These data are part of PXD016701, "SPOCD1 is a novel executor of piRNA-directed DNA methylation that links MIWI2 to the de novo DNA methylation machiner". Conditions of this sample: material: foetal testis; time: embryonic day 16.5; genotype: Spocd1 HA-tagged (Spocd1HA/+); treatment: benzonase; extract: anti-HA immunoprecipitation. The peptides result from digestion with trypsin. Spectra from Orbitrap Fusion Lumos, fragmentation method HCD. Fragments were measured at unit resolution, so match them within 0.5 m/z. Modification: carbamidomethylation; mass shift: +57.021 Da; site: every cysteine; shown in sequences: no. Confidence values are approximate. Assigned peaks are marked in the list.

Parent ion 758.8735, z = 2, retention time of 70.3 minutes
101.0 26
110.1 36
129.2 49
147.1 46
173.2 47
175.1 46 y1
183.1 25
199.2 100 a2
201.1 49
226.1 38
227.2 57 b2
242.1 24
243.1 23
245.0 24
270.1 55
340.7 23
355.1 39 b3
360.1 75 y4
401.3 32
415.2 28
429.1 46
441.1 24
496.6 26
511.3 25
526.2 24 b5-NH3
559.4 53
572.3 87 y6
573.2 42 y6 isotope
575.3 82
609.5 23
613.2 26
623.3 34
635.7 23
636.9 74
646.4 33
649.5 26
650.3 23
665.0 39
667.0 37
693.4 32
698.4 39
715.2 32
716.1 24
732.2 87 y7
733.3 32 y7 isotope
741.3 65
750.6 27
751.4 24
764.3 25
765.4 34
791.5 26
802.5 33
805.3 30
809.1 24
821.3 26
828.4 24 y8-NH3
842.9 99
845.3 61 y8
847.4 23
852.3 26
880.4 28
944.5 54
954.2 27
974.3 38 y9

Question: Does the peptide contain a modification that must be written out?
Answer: No reportable modification.

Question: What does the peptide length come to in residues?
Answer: Number of residues: 14.

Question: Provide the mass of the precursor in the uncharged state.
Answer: 1515.732 Da, which is the difference m/z − 1.00728 multiplied by 2.

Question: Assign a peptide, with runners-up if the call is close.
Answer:
* LLQSTELCPDGGAR, almost certain, 99%

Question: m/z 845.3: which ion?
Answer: m/z: 845.3 | Ion: y8 | Description: the last 8 residues (LCPDGGAR), charge 1+

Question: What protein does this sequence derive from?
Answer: BLOC-2 complex member HPS6 (Hps6, Q8BLY7), residues 114 to 127.